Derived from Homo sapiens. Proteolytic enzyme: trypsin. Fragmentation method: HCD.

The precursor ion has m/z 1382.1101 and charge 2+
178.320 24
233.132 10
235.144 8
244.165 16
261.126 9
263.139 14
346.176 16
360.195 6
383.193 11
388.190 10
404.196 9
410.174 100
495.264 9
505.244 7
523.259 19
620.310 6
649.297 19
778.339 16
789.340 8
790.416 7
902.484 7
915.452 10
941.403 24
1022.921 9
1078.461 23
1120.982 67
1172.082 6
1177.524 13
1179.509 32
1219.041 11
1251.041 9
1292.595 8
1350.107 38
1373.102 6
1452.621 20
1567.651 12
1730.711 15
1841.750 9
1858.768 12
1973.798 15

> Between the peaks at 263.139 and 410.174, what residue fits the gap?
Gap of 147.035 observed, consistent with residue mass 147.035 for methionine (M) with oxidation.

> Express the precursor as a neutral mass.
2762.206 Da, where the mass equals 2 times (m/z − 1.00728).

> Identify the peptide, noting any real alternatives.
YVM[Oxidation]LPVADQYDC[Carbamidomethyl]ITHYEGSTC[Carbamidomethyl]PK (high)

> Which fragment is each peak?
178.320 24 n/a
233.132 10 internal M[Oxidation]L-CO
235.144 8 a2
244.165 16 y2
261.126 9 internal M[Oxidation]L
263.139 14 b2
346.176 16 b3-CH4SO
360.195 6 internal VM[Oxidation]L
383.193 11 internal PVAD
388.190 10 n/a
404.196 9 y3
410.174 100 b3
495.264 9 a4
505.244 7 y4
523.259 19 b4
620.310 6 b5
649.297 19 y6
778.339 16 y7
789.340 8 n/a
790.416 7 b7
902.484 7 n/a
915.452 10 n/a
941.403 24 y8
1022.921 9 y17²⁺
1078.461 23 y9
1120.982 67 y19²⁺
1172.082 6 n/a
1177.524 13 y20²⁺
1179.509 32 y10
1219.041 11 y21-CH4SO²⁺
1251.041 9 y21²⁺
1292.595 8 y11
1350.107 38 prec-CH4SO²⁺
1373.102 6 prec-H2O²⁺
1452.621 20 y12
1567.651 12 y13
1730.711 15 y14
1841.750 9 y15-NH3
1858.768 12 y15
1973.798 15 y16

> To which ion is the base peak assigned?
m/z 410.174: b3, the first 3 residues (YVM), charge 1+.

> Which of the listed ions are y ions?
y2, y3, y4, y6, y7, y8, y9, y10, y11, y12, y13, y14, y15, y16, y17, y19, y20 and y21.